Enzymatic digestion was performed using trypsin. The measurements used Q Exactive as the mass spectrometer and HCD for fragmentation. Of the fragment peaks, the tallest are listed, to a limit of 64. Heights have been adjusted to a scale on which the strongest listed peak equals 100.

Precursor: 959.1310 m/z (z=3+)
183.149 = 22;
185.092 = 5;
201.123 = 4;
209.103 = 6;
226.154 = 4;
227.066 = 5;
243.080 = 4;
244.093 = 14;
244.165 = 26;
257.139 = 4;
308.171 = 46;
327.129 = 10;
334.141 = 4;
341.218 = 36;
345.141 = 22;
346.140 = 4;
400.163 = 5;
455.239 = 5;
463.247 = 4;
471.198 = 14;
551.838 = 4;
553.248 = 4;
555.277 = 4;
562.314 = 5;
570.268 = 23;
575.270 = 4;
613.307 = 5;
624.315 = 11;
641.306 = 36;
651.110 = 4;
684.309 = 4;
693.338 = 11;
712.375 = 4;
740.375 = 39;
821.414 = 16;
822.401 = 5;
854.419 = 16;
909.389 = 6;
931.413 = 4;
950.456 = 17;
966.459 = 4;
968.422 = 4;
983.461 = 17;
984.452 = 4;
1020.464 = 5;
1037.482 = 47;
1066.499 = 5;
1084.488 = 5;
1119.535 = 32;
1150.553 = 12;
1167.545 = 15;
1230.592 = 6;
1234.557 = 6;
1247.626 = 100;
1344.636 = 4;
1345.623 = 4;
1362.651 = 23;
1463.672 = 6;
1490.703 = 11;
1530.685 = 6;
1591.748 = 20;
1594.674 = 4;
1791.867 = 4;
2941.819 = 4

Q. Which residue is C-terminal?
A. It is lysine (K).

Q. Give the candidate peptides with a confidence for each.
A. VAHFDAVNETTVTQDPISEQMVC(+57.02)RK
Assignment confidence: 0.99

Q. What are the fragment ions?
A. 201.123 = int. TV | 209.103 = int. AH | 244.093 = int. NE | 308.171 = b3 | 327.129 = int. NET-H2O | 334.141 = int. FDA | 345.141 = int. NET | 400.163 = int. HFD | 455.239 = b4 | 463.247 = y3 | 471.198 = int. AHFD | 555.277 = int. PISEQ | 562.314 = y4 | 570.268 = b5 | 613.307 = a6 | 624.315 = y10++ | 641.306 = b6 | 693.338 = b13++ | 712.375 = a7 | 740.375 = b7 | 821.414 = y6 | 854.419 = b8 | 950.456 = y7 | 983.461 = b9 | 1020.464 = y8-NH3 | 1037.482 = y8 | 1066.499 = b10-H2O | 1167.545 = b11-H2O | 1230.592 = y10-NH3 | 1247.626 = y10 | 1344.636 = y11-H2O | 1345.623 = y11-NH3 | 1362.651 = y11 | 1490.703 = y12 | 1591.748 = y13 | 1791.867 = y15